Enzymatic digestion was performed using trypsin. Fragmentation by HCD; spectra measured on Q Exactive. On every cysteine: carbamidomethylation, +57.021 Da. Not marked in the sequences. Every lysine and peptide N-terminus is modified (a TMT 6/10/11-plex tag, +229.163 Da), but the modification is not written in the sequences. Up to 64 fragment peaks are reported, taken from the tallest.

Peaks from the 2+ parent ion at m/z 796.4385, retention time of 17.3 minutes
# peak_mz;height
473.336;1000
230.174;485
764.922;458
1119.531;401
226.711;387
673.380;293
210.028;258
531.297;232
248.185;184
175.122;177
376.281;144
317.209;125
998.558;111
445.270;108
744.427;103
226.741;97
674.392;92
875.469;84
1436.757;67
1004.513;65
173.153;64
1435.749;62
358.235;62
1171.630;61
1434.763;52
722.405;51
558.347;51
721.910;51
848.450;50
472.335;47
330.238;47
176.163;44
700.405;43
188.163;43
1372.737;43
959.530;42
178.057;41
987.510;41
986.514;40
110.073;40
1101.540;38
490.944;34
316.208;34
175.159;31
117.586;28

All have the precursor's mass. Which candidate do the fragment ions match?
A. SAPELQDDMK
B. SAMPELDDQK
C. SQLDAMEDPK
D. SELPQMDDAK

SQLDAMEDPK (C).

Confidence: 0.99
What each peak is:
  376.281 y1
  473.336 y2
  848.450 y5
  317.209 b1
  445.270 b2
  558.347 b3
  673.380 b4
  744.427 b5
  875.469 b6
  1004.513 b7
  1119.531 b8
  986.514 b7-H2O
  1101.540 b8-H2O
  230.174 intact tag
  674.392 b4 isotope
  987.510 b7-H2O isotope